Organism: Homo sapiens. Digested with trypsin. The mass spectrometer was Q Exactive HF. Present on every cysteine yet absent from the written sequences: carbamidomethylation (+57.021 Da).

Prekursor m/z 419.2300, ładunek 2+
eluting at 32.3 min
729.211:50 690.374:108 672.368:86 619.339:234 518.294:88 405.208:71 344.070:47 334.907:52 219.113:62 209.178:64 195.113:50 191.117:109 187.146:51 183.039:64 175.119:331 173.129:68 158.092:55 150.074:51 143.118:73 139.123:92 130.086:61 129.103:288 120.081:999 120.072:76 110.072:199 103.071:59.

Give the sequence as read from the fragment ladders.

Precursor record: m/z 419.2300 | charge 2+ | neutral mass 836.445 Da.

y ladder, starting at 19.018 for water plus a proton, read from the C-terminus:
y1 175.119: +156.101 = R
y3 405.208: +230.089 = a gap that fits E + T, or M + V (order open)
y4 518.294: +113.086 = L/I
y5 619.339: +101.045 = T
y6 690.374: +71.035 = A
The last y ion falls 147.08 short of MH+, which corresponds to F

Partial sequence: FATL[gap 230.089]R. Mass does not tell L from I, so L stands for either.

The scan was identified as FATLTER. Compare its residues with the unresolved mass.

The gap of 230.089 is TE, calculated 230.090.
Peptide mass: 836.439 Da (calculated).

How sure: good, 90%
What each peak is: 120.081 F immonium, 158.092 y1-NH3, 175.119 y1, 191.117 a2, 219.113 b2, 405.208 y3, 518.294 y4, 619.339 y5, 672.368 y6-H2O, 690.374 y6